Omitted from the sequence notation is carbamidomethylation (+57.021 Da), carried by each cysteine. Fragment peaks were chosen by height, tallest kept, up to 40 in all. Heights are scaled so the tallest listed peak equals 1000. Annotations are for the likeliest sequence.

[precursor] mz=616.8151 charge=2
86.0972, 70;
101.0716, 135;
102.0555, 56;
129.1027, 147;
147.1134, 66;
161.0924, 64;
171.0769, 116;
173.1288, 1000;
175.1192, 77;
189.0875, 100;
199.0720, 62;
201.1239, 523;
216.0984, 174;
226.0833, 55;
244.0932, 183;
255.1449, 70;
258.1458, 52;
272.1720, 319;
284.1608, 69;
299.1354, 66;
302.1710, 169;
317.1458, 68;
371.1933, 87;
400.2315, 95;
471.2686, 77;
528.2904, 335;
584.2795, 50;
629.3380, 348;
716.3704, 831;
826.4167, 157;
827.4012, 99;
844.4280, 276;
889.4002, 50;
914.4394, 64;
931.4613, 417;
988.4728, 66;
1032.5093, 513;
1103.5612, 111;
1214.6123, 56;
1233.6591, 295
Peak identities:
175.12 → y1 +R
272.17 → y2 +P
400.23 → y3 +Q
471.27 → y4 +A
528.29 → y5 +G
629.34 → y6 +T
716.37 → y7 +S
844.43 → y8 +Q
931.46 → y9 +S
1032.51 → y10 +T
201.12 → b2 +SI
302.17 → b3 +T
255.14 → y2-NH3
826.42 → y8-H2O
827.40 → y8-NH3
914.44 → y9-NH3
284.16 → b3-H2O
371.19 → b4-H2O
173.13 → a2
161.09 → int TS-CO
171.08 → int TS-H2O
189.09 → int TS
216.10 → int SQ
299.14 → int TSQ-H2O
317.15 → int TSQ
86.10 → immonium L/I
101.07 → immonium Q
Sequences that fit:
* SITSQSTGAQPR, probability 99%
Calculated monoisotopic mass: 1231.6157 Da
Share of listed intensity explained: 84%
Stretches of unproven order: S1-I2

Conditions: Sample organism: Sordaria macrospora. Sample details: material: mycelium; medium: Sordaria Westergaard's medium with 50 nM biotin and 40 mg/L arginine; time: 4 days growth; treatment: biotin boost 10 µM, 30 min; extract: biotin affinity purification (Strep-Tactin). Enzymatic digestion was performed using trypsin. Run on Q Exactive HF. Peaks come from MaxQuant's processed lists, in which most multiply charged fragments are given as 1+.